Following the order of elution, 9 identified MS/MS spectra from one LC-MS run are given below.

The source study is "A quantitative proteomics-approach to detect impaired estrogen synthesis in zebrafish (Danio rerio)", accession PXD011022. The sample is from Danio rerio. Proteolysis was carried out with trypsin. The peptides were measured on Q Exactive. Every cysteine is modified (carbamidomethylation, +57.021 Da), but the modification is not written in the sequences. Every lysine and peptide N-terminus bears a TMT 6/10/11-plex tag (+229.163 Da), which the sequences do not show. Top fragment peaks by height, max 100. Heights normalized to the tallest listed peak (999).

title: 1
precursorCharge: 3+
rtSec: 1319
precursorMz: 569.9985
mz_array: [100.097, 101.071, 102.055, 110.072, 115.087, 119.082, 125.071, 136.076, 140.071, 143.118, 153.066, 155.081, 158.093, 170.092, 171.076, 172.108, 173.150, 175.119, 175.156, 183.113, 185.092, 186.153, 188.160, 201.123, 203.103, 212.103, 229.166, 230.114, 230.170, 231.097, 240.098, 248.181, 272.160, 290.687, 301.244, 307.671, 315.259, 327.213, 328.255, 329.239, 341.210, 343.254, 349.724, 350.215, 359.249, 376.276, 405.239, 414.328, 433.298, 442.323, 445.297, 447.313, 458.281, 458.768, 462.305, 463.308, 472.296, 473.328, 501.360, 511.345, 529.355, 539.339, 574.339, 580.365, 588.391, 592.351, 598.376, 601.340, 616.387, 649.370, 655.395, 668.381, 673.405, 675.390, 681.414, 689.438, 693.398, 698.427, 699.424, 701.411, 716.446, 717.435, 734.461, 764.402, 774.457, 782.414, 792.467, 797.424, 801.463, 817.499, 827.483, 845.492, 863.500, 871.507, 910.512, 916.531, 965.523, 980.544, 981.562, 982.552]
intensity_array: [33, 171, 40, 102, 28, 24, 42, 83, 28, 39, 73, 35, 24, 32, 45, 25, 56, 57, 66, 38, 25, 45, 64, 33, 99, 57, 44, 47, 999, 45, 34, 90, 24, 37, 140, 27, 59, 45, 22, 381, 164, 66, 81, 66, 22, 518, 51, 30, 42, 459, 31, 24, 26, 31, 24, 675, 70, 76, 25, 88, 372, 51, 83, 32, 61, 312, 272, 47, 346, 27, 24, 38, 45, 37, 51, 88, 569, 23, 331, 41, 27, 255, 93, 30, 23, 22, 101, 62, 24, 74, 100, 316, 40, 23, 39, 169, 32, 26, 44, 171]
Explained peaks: 376.276 -> y1 | 463.308 -> y2 | 592.351 -> y3 | 693.398 -> y4 | 792.467 -> y5 | 863.500 -> y6 | 329.239 -> b1 | 442.323 -> b2 | 529.355 -> b3 | 616.387 -> b4 | 717.435 -> b5 | 845.492 -> b6 | 916.531 -> b7 | 359.249 -> y1-NH3 | 445.297 -> y2-H2O | 574.339 -> y3-H2O | 675.390 -> y4-H2O | 774.457 -> y5-H2O | 511.345 -> b3-H2O | 598.376 -> b4-H2O | 699.424 -> b5-H2O | 827.483 -> b6-H2O | 301.244 -> a1 | 414.328 -> a2 | 501.360 -> a3 | 588.391 -> a4 | 689.438 -> a5 | 817.499 -> a6 | 183.113 -> int. IS-H2O | 201.123 -> int. IS | 203.103 -> int. TE-CO | 212.103 -> int. TQ-H2O | 230.114 -> int. TQ | 231.097 -> int. TE | 272.160 -> int. AVT | 101.071 -> imm(Q) | 102.055 -> imm(E) | 230.170 -> tag ion
Top hit: VISSTQAVTESK (confidence 99%)
Protein: Keratin 91 (krt91, Q6DHB6)
Taxon: Danio rerio
Measured neutral mass: 1706.974 Da

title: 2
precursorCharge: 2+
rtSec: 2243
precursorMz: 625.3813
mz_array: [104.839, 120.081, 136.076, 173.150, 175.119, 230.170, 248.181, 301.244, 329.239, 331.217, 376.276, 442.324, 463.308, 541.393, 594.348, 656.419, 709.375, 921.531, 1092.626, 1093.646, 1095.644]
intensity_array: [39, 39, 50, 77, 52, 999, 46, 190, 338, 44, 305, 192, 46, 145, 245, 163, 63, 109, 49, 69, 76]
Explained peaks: 376.276 -> y1 | 463.308 -> y2 | 594.348 -> y3 | 709.375 -> y4 | 921.531 -> y6 | 329.239 -> b1 | 442.324 -> b2 | 541.393 -> b3 | 656.419 -> b4 | 301.244 -> a1 | 230.170 -> tag ion
Top hit: VLVDMSK (confidence 99%)
Protein: T-complex protein 1 subunit beta (cct2, Q6PBW6)
Taxon: Danio rerio
Measured neutral mass: 1248.748 Da

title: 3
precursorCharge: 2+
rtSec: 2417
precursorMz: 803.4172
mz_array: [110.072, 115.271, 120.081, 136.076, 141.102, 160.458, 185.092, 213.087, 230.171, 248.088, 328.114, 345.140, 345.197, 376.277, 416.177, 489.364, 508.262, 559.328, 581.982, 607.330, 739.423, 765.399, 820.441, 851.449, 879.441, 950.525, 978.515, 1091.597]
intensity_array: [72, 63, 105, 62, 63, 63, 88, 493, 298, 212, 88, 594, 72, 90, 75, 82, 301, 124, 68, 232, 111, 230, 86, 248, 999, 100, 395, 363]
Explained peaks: 248.088 -> y2 | 345.140 -> y3 | 416.177 -> y4 | 508.262 -> b2 | 607.330 -> b3 | 765.399 -> b5 | 879.441 -> b6 | 978.515 -> b7 | 1091.597 -> b8 | 328.114 -> y3-NH3 | 851.449 -> a6 | 185.092 -> int. PD-CO | 213.087 -> int. PD | 136.076 -> imm(Y) | 230.171 -> tag ion
Top hit: YDVTGNVLVAPDN (confidence 99%)
Protein: C-reactive protein 3 isoform X1 (crp3, A0AB32TJM2)
Taxon: Danio rerio
Measured neutral mass: 1604.820 Da

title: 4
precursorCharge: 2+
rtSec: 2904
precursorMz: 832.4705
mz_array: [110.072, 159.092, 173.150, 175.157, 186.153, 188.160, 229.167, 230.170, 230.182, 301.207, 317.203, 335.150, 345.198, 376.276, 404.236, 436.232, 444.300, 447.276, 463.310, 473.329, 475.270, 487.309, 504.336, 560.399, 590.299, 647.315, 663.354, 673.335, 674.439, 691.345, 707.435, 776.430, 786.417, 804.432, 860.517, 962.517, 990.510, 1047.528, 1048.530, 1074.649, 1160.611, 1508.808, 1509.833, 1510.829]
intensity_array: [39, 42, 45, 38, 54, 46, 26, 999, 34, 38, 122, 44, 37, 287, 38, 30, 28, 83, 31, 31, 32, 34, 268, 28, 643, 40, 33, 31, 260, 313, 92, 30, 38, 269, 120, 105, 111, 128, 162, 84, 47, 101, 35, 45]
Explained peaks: 376.276 -> y1 | 504.336 -> y2 | 674.439 -> y4 | 860.517 -> y5 | 487.309 -> y6^2 | 1074.649 -> y7 | 317.203 -> b1 | 404.236 -> b2 | 475.270 -> b3 | 590.299 -> b4 | 691.345 -> b5 | 804.432 -> b6 | 990.510 -> b7 | 1047.528 -> b8 | 1160.611 -> b9 | 673.335 -> b5-H2O | 786.417 -> b6-H2O | 447.276 -> a3 | 663.354 -> a5 | 776.430 -> a6 | 962.517 -> a7 | 159.092 -> imm(W) | 230.170 -> tag ion | 1048.530 -> b8 13C
Top hit: SSADTLWGIQK (confidence 99%)
Protein: L-lactate dehydrogenase B-A chain (ldhba, Q9PVK4)
Taxon: Danio rerio
Measured neutral mass: 1662.926 Da

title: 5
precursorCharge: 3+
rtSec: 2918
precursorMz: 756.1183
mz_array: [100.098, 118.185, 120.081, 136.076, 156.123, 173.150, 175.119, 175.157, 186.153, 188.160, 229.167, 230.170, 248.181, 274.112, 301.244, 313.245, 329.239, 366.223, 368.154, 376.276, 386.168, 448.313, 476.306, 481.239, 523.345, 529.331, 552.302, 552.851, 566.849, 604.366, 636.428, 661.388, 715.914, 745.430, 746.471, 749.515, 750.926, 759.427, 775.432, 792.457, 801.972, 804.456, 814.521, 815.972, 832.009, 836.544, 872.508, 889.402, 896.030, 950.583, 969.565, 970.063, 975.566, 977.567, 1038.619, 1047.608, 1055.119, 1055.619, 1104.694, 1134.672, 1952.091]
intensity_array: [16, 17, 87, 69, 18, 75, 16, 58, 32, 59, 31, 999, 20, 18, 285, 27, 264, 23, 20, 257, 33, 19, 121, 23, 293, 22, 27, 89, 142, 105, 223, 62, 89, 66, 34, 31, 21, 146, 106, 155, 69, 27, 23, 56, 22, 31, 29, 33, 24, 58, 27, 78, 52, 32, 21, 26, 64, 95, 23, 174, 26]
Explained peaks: 376.276 -> y1 | 523.345 -> y2 | 636.428 -> y3 | 749.515 -> y4 | 836.544 -> y5 | 950.583 -> y6 | 1134.672 -> y8 | 746.471 -> y9^2 | 832.009 -> y11^2 | 896.030 -> y12^2 | 969.565 -> y13^2 | 329.239 -> b1 | 476.306 -> b2 | 604.366 -> b3 | 661.388 -> b4 | 775.432 -> b5 | 566.849 -> b6^2 | 715.914 -> b9^2 | 759.427 -> b10^2 | 815.972 -> b11^2 | 872.508 -> b12^2 | 301.244 -> a1 | 448.313 -> a2 | 386.168 -> int. PSNS | 529.331 -> int. GNK | 120.081 -> imm(F) | 230.170 -> tag ion
Top hit: VFQGNKPSNSIIFK (confidence 99%)
Protein: Glucose-6-phosphate isomerase (gpia, A0A8M1PDD1)
Taxon: Danio rerio
Measured neutral mass: 2265.333 Da

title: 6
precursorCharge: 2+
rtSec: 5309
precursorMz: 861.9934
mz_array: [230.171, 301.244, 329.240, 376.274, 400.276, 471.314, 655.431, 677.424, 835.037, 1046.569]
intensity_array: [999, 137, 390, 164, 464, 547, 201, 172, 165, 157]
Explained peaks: 376.274 -> y1 | 677.424 -> y4 | 329.240 -> b1 | 400.276 -> b2 | 471.314 -> b3 | 655.431 -> b5 | 1046.569 -> b8 | 301.244 -> a1 | 230.171 -> tag ion
Top hit: VAALAFEDAVMK (confidence 99%)
Protein: Ras-related protein Rab-36 (rab36, A0PJQ5)
Taxon: Danio rerio
Measured neutral mass: 1721.972 Da

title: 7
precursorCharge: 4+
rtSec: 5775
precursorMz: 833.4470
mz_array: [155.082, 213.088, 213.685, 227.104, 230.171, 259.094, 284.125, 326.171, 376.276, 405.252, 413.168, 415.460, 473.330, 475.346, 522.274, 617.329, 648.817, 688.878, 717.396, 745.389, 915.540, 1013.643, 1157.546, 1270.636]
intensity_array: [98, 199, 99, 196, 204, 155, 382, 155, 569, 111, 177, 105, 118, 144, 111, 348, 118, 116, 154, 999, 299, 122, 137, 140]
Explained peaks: 376.276 -> y1 | 475.346 -> y2 | 915.540 -> y6 | 617.329 -> b4 | 745.389 -> b5 | 1157.546 -> b9 | 1270.636 -> b10 | 717.396 -> a5 | 155.082 -> int. PG | 213.088 -> int. PD | 227.104 -> int. PE | 259.094 -> int. EE | 284.125 -> int. PGE | 326.171 -> int. PEV | 405.252 -> int. PPPL | 413.168 -> int. PGEE | 230.171 -> tag ion
Top hit: AMGQQPGEELLPEVAPPPLMTPDVEVK (confidence 90%)
Protein: Ubiquitin carboxyl-terminal hydrolase (usp5, Q1MT86)
Taxon: Danio rerio
Measured neutral mass: 3329.759 Da

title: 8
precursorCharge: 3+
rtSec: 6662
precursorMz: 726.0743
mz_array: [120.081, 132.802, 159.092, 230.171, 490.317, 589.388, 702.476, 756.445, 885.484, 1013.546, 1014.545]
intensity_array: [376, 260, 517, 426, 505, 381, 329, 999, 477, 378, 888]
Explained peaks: 490.317 -> y2 | 589.388 -> y3 | 702.476 -> y4 | 756.445 -> b5 | 885.484 -> b6 | 1013.546 -> b7 | 120.081 -> imm(F) | 159.092 -> imm(W) | 230.171 -> tag ion
Top hit: LNALDEQWQFLVNK (confidence 90%)
Protein: Spectrin alpha chain, non-erythrocytic 1 (sptan1, A0A8M9PQF2)
Taxon: Danio rerio
Measured neutral mass: 2175.201 Da

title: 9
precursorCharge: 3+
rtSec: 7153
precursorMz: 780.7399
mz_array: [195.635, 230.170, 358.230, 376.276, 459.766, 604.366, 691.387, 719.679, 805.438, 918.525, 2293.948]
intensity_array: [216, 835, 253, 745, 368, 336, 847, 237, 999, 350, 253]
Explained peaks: 376.276 -> y1 | 358.230 -> b1 | 604.366 -> b3 | 805.438 -> b5 | 918.525 -> b6 | 230.170 -> tag ion
Top hit: QVFSNLEDTAMAIAEDK (confidence 90%)
Protein: Microsomal glutathione S-transferase 1.1 isoform X1 (mgst1.1, A0AC58J6E9)
Taxon: Danio rerio
Measured neutral mass: 2339.198 Da